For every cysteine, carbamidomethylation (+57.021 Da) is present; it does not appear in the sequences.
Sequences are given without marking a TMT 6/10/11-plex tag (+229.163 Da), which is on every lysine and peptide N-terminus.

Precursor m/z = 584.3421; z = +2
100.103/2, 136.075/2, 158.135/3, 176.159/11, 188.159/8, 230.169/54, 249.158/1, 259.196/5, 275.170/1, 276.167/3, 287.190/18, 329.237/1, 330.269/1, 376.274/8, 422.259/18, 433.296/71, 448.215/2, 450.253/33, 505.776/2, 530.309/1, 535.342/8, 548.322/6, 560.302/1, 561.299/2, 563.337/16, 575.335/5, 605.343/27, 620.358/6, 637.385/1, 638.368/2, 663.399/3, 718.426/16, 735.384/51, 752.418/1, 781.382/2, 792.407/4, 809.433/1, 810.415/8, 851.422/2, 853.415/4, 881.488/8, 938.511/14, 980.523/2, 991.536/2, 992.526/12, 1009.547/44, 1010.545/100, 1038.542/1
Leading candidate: GYIGDGK
Est. probability: 0.99
Also possible: nothing close
Elemental formula: C47[13C]8H88N10[15N]2O15
Monoisotopic mass: 1166.6701 Da
Matched peaks:
100.103/2 [unassigned], 136.075/2 [imm. Y], 158.135/3 [unassigned], 176.159/11 [unassigned], 188.159/8 [unassigned], 230.169/54 [cleaved tag], 249.158/1 [unassigned], 259.196/5 [a1], 275.170/1 [unassigned], 276.167/3 [unassigned], 287.190/18 [b1], 329.237/1 [unassigned], 330.269/1 [unassigned], 376.274/8 [y1], 422.259/18 [a2], 433.296/71 [y2], 448.215/2 [unassigned], 450.253/33 [b2], 505.776/2 [unassigned], 530.309/1 [y3-H2O], 535.342/8 [a3], 548.322/6 [y3], 560.302/1 [unassigned], 561.299/2 [unassigned], 563.337/16 [b3], 575.335/5 [parent-H2O++], 605.343/27 [y4], 620.358/6 [b4], 637.385/1 [unassigned], 638.368/2 [unassigned], 663.399/3 [unassigned], 718.426/16 [y5], 735.384/51 [b5], 752.418/1 [unassigned], 781.382/2 [unassigned], 792.407/4 [b6], 809.433/1 [unassigned], 810.415/8 [unassigned], 851.422/2 [unassigned], 853.415/4 [unassigned], 881.488/8 [y6], 938.511/14 [unassigned], 980.523/2 [unassigned], 991.536/2 [unassigned], 992.526/12 [unassigned], 1009.547/44 [unassigned], 1010.545/100 [unassigned], 1038.542/1 [unassigned]

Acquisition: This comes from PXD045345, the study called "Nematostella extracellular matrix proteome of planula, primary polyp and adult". In terms of species, the sample is from Nematostella vectensis. Recorded for this sample: material: decellularized mesoglea (extracellular matrix). Enzyme: trypsin. Acquired on Q Exactive.